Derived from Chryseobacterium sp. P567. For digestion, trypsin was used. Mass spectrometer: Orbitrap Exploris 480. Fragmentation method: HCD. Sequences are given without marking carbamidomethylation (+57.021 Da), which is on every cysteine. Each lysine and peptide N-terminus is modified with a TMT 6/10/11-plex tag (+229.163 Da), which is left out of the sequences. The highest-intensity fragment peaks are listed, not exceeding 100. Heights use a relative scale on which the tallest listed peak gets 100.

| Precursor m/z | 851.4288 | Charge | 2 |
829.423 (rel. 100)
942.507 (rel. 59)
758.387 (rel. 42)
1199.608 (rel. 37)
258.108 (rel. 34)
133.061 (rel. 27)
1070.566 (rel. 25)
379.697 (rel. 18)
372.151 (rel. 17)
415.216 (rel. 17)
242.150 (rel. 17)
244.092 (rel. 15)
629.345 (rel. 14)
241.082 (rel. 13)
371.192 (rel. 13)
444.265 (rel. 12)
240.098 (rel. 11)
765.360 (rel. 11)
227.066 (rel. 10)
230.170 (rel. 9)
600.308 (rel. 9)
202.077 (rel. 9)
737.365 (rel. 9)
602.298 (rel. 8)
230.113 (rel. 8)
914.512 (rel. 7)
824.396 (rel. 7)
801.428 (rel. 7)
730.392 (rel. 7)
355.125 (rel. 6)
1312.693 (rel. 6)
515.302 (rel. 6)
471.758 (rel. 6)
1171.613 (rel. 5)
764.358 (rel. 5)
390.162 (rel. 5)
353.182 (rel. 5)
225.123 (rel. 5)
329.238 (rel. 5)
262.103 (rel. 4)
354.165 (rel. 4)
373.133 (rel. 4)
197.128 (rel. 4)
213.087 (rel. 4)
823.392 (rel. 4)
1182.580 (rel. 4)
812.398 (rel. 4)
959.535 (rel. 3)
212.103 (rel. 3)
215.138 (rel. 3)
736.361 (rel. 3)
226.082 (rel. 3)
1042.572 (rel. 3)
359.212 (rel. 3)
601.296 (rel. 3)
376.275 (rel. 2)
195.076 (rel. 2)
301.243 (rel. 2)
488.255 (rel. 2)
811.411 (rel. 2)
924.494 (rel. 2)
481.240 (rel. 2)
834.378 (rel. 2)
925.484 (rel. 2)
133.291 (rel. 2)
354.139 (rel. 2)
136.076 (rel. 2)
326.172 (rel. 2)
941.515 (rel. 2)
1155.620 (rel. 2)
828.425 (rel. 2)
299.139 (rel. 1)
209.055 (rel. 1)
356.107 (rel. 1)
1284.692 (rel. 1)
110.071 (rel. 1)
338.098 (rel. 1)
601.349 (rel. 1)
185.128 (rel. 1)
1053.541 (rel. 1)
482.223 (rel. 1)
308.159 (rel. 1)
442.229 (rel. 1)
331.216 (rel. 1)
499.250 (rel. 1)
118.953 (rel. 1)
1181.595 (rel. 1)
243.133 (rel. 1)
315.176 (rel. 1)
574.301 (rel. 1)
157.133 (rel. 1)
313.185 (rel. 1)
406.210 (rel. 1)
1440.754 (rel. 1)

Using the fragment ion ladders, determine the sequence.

From precursor m/z 851.4288 and charge 2+, the neutral mass comes to 1700.843 Da.

y ions: C-terminus first, starting mass water plus a proton (19.018):
y1 133.061: +114.043 = N
y2 262.103: +129.042 = E
y3 390.162: +128.059 = Q
Difference between MH+ and the last y ion: 1311.69 = a gap of unknown composition

Beginning at a proton (1.007), read the b ions from the N-terminus:
b1 329.238: +328.231 = V with the terminal +229.16
b2 444.265: +115.027 = D
b3 515.302: +71.037 = A
b4 629.345: +114.043 = N
b5 758.387: +129.042 = E
b6 829.423: +71.036 = A
b7 942.507: +113.084 = L/I
b8 1070.566: +128.059 = Q
b9 1199.608: +129.042 = E
b10 1312.693: +113.085 = L/I
b11 1440.754: +128.061 = Q
Interval from the last b ion to the full peptide (MH+ less H2O): 243.09 = a gap that fits D + Q, or E + N, or G + W (order open)

The assignment is VDANEAIQEIQEN, and calculation gives its mass as 1700.842 Da. The steps do not tell L from I, so the letters chosen there are not shown by the ladders.

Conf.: 99%
Peak annotations: 133.061 [y1], 262.103 [y2], 390.162 [y3], 329.238 [b1], 444.265 [b2], 515.302 [b3], 629.345 [b4], 758.387 [b5], 829.423 [b6], 942.507 [b7], 1070.566 [b8], 1199.608 [b9], 1312.693 [b10], 1440.754 [b11], 244.092 [y2-H2O], 372.151 [y3-H2O], 373.133 [y3-NH3], 811.411 [b6-H2O], 812.398 [b6-NH3], 924.494 [b7-H2O], 925.484 [b7-NH3], 1053.541 [b8-NH3], 1181.595 [b9-H2O], 1182.580 [b9-NH3], 301.243 [a1], 601.349 [a4], 730.392 [a5], 801.428 [a6], 914.512 [a7], 1042.572 [a8], 1171.613 [a9], 1284.692 [a10], 157.133 [AI-CO internal], 185.128 [AI internal], 215.138 [EI-CO internal], 225.123 [EI-H2O internal], 230.113 [QE-CO internal], 240.098 [QE-H2O internal], 242.150 [IQ internal], 243.133 [EI internal], 258.108 [QE internal], 313.185 [AIQ internal], 353.182 [IQE-H2O internal], 371.192 [IQE internal], 442.229 [EAIQ internal], 499.250 [QEIQ internal], 230.170 [cleaved tag]